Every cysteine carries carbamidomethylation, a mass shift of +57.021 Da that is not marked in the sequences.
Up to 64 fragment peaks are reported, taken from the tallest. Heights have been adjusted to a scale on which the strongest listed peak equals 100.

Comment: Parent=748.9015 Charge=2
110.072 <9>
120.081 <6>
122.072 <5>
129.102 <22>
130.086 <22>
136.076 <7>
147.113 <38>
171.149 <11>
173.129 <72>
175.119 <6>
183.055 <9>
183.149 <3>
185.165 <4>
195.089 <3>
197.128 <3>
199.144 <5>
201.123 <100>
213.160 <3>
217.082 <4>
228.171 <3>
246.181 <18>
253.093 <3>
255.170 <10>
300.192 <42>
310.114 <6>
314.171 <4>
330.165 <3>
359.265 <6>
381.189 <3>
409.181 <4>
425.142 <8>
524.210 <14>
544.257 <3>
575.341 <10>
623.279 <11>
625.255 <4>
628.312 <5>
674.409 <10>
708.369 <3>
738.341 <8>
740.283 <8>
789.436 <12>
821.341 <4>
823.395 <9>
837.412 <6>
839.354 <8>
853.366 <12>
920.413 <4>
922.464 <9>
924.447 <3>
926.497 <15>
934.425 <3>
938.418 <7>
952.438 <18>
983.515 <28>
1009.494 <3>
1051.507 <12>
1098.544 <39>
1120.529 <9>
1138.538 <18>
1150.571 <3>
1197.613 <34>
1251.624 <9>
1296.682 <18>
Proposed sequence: SLVVDGHDVSELVK 99%
Modified residues: none
Formula: C65H109N17O23
Calculated mass: 1495.7882 Da
Precursor mass error: +0.1 ppm
Intensity explained: 77%
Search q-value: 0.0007
Peptide ends: one end was not made by the enzyme
Order not fixed by the main ion series: S1-L2
Fragment ions:
147.113	y1
246.181	y2
359.265	y3
575.341	y5
674.409	y6
789.436	y7
926.497	y8
983.515	y9
1098.544	y10
1197.613	y11
1296.682	y12
201.123	b2
300.192	b3
708.369	b7
823.395	b8
922.464	b9
1009.494	b10
1138.538	b11
1251.624	b12
129.102	y1-H2O
130.086	y1-NH3
228.171	y2-H2O
1120.529	b11-H2O
173.129	a2
171.149	internal VV-CO
185.165	internal LV-CO
195.089	internal GH
199.144	internal VV
213.160	internal LV
217.082	internal SE
253.093	internal HD
310.114	internal DGH
314.171	internal VVD
330.165	internal SEL
409.181	internal VDGH
425.142	internal DGHD
110.072	imm. H

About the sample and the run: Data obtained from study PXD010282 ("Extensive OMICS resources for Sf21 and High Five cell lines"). Organisms in this study: Spodoptera frugiperda and Trichoplusia ni. Cell pellets lysed by sonication in RapiGest, reduced/alkylated, TCA precipitated, LysC/trypsin digested, HLB desalted, offline high-pH RP fractionation into 10 pooled fractions; nanoLC-MS/MS DDA HCD on Orbitrap Fusion Lumos. Sample conditions: strain: Sf21; material: cells; extract: tryptic peptides, high pH reversed-phase prefractionated; method: MaxQuant Andromeda peak list, HCD FTMS. Enzymatic digestion was performed using trypsin. Peaks come from MaxQuant's processed lists, in which most multiply charged fragments are given as 1+.